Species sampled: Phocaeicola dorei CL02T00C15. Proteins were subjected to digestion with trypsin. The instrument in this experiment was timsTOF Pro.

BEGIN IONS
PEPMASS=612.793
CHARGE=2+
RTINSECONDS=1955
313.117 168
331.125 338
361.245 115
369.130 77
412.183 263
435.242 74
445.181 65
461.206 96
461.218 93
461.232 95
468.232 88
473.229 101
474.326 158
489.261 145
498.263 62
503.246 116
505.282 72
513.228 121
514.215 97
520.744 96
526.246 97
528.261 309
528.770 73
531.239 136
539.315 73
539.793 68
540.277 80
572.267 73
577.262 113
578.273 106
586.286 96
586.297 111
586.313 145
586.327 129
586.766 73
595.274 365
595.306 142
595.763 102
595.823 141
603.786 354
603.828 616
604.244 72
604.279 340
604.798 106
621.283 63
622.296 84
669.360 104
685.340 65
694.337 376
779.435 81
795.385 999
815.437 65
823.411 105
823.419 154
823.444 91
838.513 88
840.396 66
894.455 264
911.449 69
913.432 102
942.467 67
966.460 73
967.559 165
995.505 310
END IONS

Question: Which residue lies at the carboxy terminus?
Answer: Lysine, K.

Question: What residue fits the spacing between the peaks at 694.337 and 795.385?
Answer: The interval measures 101.048 and matches threonine (T), residue mass 101.048.

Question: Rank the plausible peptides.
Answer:
1) NDTVTVEDGFK, probability 99%

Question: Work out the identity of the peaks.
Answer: 313.117 -> b3-H2O, 331.125 -> b3, 412.183 -> b4-H2O, 498.263 -> y9++, 503.246 -> a5, 513.228 -> b5-H2O, 514.215 -> b5-NH3, 531.239 -> b5, 577.262 -> y5-H2O, 595.274 -> y5, 603.786 -> precursor-H2O++, 604.279 -> precursor-NH3++, 694.337 -> y6, 795.385 -> y7, 894.455 -> y8, 995.505 -> y9
Another precursor seems to contribute: EQENLHLTLK, charge 2, m/z 612.83; its peaks: 361.245 -> y3, 474.326 -> y4, 838.513 -> y7, 967.559 -> y8